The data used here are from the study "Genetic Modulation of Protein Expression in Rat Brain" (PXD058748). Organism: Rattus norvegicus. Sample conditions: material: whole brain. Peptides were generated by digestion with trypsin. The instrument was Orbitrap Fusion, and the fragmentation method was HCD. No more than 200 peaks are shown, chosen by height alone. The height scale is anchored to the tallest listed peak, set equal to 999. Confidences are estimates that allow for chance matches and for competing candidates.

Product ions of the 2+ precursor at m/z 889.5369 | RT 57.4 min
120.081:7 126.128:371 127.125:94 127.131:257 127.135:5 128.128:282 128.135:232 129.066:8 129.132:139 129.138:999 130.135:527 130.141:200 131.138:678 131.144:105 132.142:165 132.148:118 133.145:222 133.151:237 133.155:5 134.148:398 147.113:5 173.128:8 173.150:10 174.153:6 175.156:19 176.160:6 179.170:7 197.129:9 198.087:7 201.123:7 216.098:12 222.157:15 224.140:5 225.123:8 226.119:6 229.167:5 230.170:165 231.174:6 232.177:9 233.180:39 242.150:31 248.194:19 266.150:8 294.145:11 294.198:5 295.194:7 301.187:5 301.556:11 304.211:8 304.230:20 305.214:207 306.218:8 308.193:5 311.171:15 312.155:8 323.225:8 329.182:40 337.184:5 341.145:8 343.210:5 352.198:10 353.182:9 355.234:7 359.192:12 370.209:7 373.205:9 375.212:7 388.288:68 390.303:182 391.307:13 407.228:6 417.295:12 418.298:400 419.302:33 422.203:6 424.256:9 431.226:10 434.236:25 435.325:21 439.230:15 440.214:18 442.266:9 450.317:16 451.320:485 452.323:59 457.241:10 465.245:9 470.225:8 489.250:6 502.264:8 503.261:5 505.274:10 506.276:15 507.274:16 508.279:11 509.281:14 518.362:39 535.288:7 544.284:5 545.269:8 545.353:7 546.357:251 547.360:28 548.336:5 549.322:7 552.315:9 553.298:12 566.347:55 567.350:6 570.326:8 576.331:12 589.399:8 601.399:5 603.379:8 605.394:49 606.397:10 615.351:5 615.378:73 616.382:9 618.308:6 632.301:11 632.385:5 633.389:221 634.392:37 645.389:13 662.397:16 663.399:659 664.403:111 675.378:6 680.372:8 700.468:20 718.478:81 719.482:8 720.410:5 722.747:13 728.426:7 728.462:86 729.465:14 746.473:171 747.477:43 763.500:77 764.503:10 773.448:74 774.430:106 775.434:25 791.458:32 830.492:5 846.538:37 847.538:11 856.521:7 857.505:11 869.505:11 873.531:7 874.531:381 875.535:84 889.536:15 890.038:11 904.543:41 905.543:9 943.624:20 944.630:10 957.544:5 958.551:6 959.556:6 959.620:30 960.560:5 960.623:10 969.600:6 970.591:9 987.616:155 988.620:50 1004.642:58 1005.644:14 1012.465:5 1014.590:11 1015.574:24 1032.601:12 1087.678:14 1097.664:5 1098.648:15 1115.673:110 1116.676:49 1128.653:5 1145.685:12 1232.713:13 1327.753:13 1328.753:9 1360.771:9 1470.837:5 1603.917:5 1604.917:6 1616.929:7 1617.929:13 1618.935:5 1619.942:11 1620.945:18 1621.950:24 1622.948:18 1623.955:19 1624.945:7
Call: (+304.21)-LQSLQLQPDK(+304.21), 99%
PTMs: a TMTpro tag on the N-terminus and a TMTpro tag on K10; Monoisotopic mass: 1777.0595 Da; Precursor mass error: -0.1 ppm; Intensity explained: 88%; Precursor neutral mass: 1777.059 Da
Peak annotations:
126.128: reporter ion
127.125: reporter ion
127.131: reporter ion
127.135: reporter ion
128.128: reporter ion
128.135: reporter ion
129.132: reporter ion
129.138: reporter ion
130.135: reporter ion
130.141: reporter ion
131.138: reporter ion
131.144: reporter ion
132.142: reporter ion
132.148: reporter ion
133.145: reporter ion
133.151: reporter ion
133.155: reporter ion
134.148: reporter ion
173.128: internal SL-CO
198.087: internal QS-H2O
201.123: internal SL
216.098: internal QS
226.119: internal QP
242.150: internal LQ
305.214: whole tag
306.218: whole tag isotope
311.171: internal QSL-H2O
329.182: internal QSL
341.145: internal QPD
355.234: internal LQL
370.209: internal QLQ
390.303: a1
391.307: a1 isotope
418.298: b1
419.302: b1 isotope
442.266: internal SLQL
451.320: y1
452.323: y1 isotope
457.241: internal QSLQ
518.362: a2
546.357: b2
547.360: b2 isotope
548.336: y2-H2O
549.322: y2-NH3
566.347: y2
567.350: y2 isotope
605.394: a3
606.397: a3 isotope
615.378: b3-H2O
616.382: b3-H2O isotope
633.389: b3
634.392: b3 isotope
645.389: y3-H2O
663.399: y3
664.403: y3 isotope
718.478: a4
719.482: a4 isotope
728.462: b4-H2O
729.465: b4-H2O isotope
746.473: b4
747.477: b4 isotope
773.448: y4-H2O
774.430: y4-NH3
775.434: y4-NH3 isotope
791.458: y4
846.538: a5
847.538: a5 isotope
856.521: b5-H2O
857.505: b5-NH3
874.531: b5
875.535: b5 isotope
889.536: precursor 2+
890.038: precursor 2+ isotope
904.543: y5
905.543: y5 isotope
959.620: a6
960.623: a6 isotope
969.600: b6-H2O
970.591: b6-NH3
987.616: b6
988.620: b6 isotope
1014.590: y6-H2O
1015.574: y6-NH3
1032.601: y6
1087.678: a7
1097.664: b7-H2O
1098.648: b7-NH3
1115.673: b7
1116.676: b7 isotope
1128.653: y7-NH3
1145.685: y7
1232.713: y8
1327.753: b9
1328.753: b9 isotope
1360.771: y9